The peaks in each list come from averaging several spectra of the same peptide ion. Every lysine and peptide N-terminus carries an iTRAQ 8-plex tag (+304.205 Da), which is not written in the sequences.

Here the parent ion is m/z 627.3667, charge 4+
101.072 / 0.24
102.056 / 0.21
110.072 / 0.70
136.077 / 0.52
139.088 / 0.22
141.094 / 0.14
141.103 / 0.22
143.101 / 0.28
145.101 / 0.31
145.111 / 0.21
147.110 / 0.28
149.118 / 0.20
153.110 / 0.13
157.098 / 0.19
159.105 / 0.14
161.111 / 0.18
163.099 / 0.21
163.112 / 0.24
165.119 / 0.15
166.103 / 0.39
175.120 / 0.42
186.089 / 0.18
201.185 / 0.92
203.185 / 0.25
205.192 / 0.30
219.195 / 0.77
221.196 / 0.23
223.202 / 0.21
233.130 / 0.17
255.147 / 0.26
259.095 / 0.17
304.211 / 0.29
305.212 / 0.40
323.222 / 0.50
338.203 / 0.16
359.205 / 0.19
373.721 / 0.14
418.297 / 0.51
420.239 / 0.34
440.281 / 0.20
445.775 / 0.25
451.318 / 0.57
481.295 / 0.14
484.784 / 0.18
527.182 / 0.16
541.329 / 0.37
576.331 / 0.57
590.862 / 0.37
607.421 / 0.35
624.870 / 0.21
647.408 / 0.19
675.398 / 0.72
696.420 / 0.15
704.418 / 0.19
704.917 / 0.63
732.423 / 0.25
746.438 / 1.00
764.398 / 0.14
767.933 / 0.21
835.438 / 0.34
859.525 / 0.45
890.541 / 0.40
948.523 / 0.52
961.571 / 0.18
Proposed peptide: DVGVAIIGQTSSLAPADKR
P(correct): 0.99
Not ruled out: nothing close
Mods: only the fixed ones
Elemental formula: C95[13C]14H188N30[15N]2O34
Calculated monoisotopic mass: 2505.4376 Da
Bonds covered: 11 of 18
From protein: Thymidine phosphorylase (deoA, P07650)
Protein positions: 148-166
Organism: Escherichia coli
Residues the ladder does not order: V2-G3, G8-T10, S11-L13, P15-D17
Labelled peaks: b5 at 746.44 | b4 at 675.40 | b3 at 576.33 | b6 at 859.53 | y1 at 175.12 | whole tag at 305.21 | y5 at 890.54 | y2 at 607.42 | b1 at 420.24 | y2++ at 304.21 | y5++ at 445.78 | imm Q at 101.07 | y9++ at 624.87 | y12++ at 767.93 | a4 at 647.41 | y6 at 961.57 | y18+++ at 696.42 | y6++ at 481.30

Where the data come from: The sample analysed here came from Escherichia coli. Fragmentation was carried out by HCD.